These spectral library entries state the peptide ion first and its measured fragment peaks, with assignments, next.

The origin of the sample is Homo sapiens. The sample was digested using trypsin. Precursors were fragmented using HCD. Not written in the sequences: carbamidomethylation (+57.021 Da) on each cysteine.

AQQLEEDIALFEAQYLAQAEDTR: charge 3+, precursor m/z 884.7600
[
* 101.071,13 [immonium Q]
* 102.056,8 [immonium E]
* 116.071,6
* 120.081,89 [immonium F]
* 129.066,8
* 129.102,29
* 136.076,61 [immonium Y]
* 138.055,21
* 147.113,10
* 157.098,7
* 159.091,8
* 175.120,42 [y1]
* 178.053,10
* 183.076,11 [b2-17]
* 183.146,6
* 185.128,8 [int(IA)]
* 186.088,10
* 200.104,48 [b2]
* 201.124,11
* 210.026,14
* 211.145,8
* 216.768,6
* 227.101,9
* 227.819,7
* 233.167,8 [int(LF-28)]
* 240.100,6
* 242.150,8 [int(QL)]
* 249.123,10 [int(FE-28)]
* 256.095,5
* 261.159,9 [int(LF)]
* 270.904,7
* 276.167,100 [y2]
* 277.119,30 [int(FE)]
* 282.586,7
* 288.203,7
* 292.132,6 [int(QY)]
* 311.136,10 [b3-17]
* 315.132,11
* 328.163,12 [b3]
* 348.159,12 [int(FEA)]
* 353.181,10
* 373.752,7
* 391.194,10 [y3]
* 469.189,7
* 488.185,6
* 520.241,9 [y4]
* 591.277,11 [y5]
* 616.461,6
* 635.327,9
* 702.308,7 [y6-17]
* 719.337,10 [y6]
* 779.803,7
* 790.370,78 [y7]
* 796.820,9
* 814.361,10 [b7]
* 903.451,51 [y8]
* 905.469,7
* 927.448,10 [b8]
* 998.482,13 [b9]
* 1066.521,49 [y9]
* 1110.563,9
* 1111.564,11 [b10]
* 1265.604,12 [y11]
* 1426.290,7
]
Certainty: 0.90

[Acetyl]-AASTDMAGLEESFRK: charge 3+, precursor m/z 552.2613
[
* 102.055,7 [immonium E]
* 104.053,3 [immonium M]
* 110.071,3
* 113.071,2
* 114.055,8 [b1]
* 120.081,22 [immonium F]
* 129.102,11 [y1-18]
* 130.086,9 [y1-17]
* 136.075,9
* 143.118,3
* 147.113,11 [y1]
* 155.081,2
* 157.133,3
* 159.076,3
* 173.128,3
* 185.091,11 [b2]
* 185.128,3
* 186.087,3
* 187.107,3
* 187.143,3
* 199.180,5
* 201.123,6
* 204.134,3
* 215.139,2
* 217.081,5
* 219.080,2
* 219.150,4
* 247.075,3
* 254.113,3 [b3-18]
* 260.197,2
* 262.141,2
* 268.092,2
* 274.118,3
* 304.113,3 [int(STD)]
* 322.914,14
* 347.922,2
* 365.932,9
* 431.852,3
* 433.867,3
* 447.846,8
* 465.858,3
* 467.876,3
* 474.870,29
* 483.254,3 [y8^2]
* 491.874,12
* 492.881,100
* 518.771,5 [y9^2]
* 533.884,70
* 569.905,10
* 584.297,13 [y10^2]
* 641.804,6 [y11^2]
* 666.349,7 [y5]
* 692.329,7 [y12^2]
* 692.831,7 [y12^2 M+1]
* 713.297,3
* 735.379,5
* 735.848,6 [y13^2]
* 771.371,2 [y14^2]
* 771.872,2 [y14^2 M+1]
* 795.395,9 [y6]
* 896.408,2
* 908.478,6 [y7]
* 965.500,16 [y8]
* 1036.542,11 [y9]
]
Certainty: 0.99